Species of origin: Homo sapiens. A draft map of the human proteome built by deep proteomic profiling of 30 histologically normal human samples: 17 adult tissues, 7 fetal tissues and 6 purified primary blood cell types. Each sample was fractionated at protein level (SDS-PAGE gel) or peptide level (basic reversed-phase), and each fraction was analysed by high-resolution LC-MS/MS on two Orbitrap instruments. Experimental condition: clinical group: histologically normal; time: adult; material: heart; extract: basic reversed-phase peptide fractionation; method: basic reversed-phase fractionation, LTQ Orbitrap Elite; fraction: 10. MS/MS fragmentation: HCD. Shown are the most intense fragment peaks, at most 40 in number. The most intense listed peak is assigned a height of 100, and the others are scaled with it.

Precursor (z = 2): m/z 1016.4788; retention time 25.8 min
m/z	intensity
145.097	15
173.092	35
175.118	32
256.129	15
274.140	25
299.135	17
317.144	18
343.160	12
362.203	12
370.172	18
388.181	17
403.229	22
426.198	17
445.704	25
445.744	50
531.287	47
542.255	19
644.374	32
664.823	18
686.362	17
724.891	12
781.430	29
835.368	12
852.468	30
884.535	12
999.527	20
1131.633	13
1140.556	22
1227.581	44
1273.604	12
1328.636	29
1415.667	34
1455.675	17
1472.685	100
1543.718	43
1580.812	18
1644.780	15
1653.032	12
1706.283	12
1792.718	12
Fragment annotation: y1 +R = 175.118, y3 +VE = 403.229, y4 +Q = 531.287, y5 +L = 644.374, y6 +H = 781.430, y7 +A = 852.468, y9 +C[Carbamidomethyl]Q = 1140.556, y10 +S = 1227.581, y11 +T = 1328.636, y11^2+ = 664.823, y12 +S = 1415.667, y13 +G = 1472.685, y14 +A = 1543.718, y15 +T = 1644.780, b2 +TA = 173.092, b3 +T = 274.140, b4 +N = 388.181, y13-NH3 = 1455.675, b3-H2O = 256.129, b4-H2O = 370.172, b6-H2O = 542.255, a2 = 145.097, internal TNT-H2O = 299.135, internal TNT = 317.144
Matches:
* TATNTAGSTSC[Carbamidomethyl]QAHLQVER - 0.99
PTMs: carbamidomethylation on C11; Formula: C80H134N28O32S; Calculated mass: 2030.9440 Da; Mass error: -0.5 ppm; Bond coverage: 15 of 18; Protein's organism: Homo sapiens; Order not fixed by the main ion series: T1-A2, C11-Q12, V17-E18